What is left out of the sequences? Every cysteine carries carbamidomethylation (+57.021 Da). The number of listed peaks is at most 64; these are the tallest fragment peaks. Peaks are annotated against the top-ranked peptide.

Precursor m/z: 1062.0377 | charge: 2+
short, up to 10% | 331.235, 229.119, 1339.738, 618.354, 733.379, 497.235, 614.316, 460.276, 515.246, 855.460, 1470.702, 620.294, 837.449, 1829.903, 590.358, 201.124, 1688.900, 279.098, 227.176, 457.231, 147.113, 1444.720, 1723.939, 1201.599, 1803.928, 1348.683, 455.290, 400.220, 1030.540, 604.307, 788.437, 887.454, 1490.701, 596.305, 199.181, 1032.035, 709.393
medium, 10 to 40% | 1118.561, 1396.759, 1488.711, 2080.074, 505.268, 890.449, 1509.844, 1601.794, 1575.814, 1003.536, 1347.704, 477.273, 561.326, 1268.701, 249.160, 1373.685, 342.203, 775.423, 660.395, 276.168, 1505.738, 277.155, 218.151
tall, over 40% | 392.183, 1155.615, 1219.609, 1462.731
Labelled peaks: 147.11 (y(1)), 199.18 (internal-LL-CO), 201.12 (y(2)-NH3), 218.15 (y(2)), 227.18 (internal-LL), 229.12 (internal-DL), 249.16 (a(2)), 277.16 (b(2)), 279.10 (internal-YD), 331.24 (y(3)), 342.20 (internal-DLL), 392.18 (b(3)), 400.22 (internal-LDK(carb)), 457.23 (internal-DLLD), 460.28 (y(4)), 477.27 (a(4)), 505.27 (b(4)), 561.33 (y(5)), 590.36 (a(5)), 618.35 (b(5)), 660.40 (y(6)), 733.38 (b(6)), 775.42 (y(7)), 887.45 (b(7)-NH3), 890.45 (y(8)), 1003.54 (y(9)), 1118.56 (y(10)), 1201.60 (y(11)-H2O), 1219.61 (y(11)), 1373.69 (y(12)-NH3), 1488.71 (y(13)-NH3), 1505.74 (y(13)), 1601.79 (y(14)-NH3), 1829.90 (y(16)-NH3)
Call: IYDLLDK(carb)TDIDDVTELAK (confidence 0.90)
Monoisotopic mass: 2122.0681 Da
Precursor error: -3.4 ppm
Explained intensity: 60%
Cleavages seen: 16 of 17
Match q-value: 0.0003
Order not fixed by the main ion series: I1-Y2

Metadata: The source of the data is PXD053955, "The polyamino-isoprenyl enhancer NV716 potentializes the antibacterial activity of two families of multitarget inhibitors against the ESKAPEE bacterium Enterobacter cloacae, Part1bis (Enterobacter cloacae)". Source species: Enterobacter cloacae. Sample conditions: strain: ATCC 23355; material: cell lysate; extract: streptavidin enrichment of click-labelled proteins. Digested with trypsin. Which instrument? Q Exactive Plus. Fragments with a clear isotope pattern were recalculated as singly charged ions.